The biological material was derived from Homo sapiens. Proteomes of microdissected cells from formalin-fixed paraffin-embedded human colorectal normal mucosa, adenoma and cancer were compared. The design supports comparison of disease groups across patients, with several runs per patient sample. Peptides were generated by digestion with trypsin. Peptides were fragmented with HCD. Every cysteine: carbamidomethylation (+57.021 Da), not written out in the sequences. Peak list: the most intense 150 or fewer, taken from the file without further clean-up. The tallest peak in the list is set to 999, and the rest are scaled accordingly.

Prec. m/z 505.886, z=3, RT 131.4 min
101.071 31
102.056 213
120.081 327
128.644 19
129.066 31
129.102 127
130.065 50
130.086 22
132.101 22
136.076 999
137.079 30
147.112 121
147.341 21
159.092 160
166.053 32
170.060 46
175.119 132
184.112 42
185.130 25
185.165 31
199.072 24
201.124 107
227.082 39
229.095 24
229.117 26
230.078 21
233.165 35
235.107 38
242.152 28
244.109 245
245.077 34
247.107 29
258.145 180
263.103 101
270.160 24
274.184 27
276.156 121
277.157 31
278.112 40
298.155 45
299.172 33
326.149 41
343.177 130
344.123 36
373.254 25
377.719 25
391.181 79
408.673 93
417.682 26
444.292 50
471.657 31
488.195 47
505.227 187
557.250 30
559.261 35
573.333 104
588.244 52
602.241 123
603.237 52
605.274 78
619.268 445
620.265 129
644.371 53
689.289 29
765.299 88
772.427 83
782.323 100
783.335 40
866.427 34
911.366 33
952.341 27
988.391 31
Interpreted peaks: Imm-E 102.056, Imm-F 120.081, y(1)-H2O 129.102, y(1)-NH3 130.086, Imm-Y 136.076, Imm-Y iso1 137.079, y(1) 147.112, Imm-W 159.092, NN internal 229.095, ND internal 230.078, FD-CO internal 235.107, b(2) 244.109, DE internal 245.077, y(2)-H2O 258.145, FD internal 263.103, y(2) 276.156, y(2) iso1 277.157, YN internal 278.112, b(3) 343.177, NND internal 344.123, y(3) 391.181, y(4)-NH3 488.195, y(5)-NH3 602.241, b(5) 605.274, y(5) 619.268, y(6)-NH3 765.299, y(6) 782.323, y(7) 911.366
Proposed sequence: WGVFDEYNNDEK
How sure: secure
Modifications: none
Calculated monoisotopic mass: 1514.6314 Da
From protein: Calcium-activated chloride channel regulator 1 (CLCA1, A8K7I4)
Position in protein: 163-174
Protein's organism: Homo sapiens
Stretches of unproven order: W1-G2, F4-D5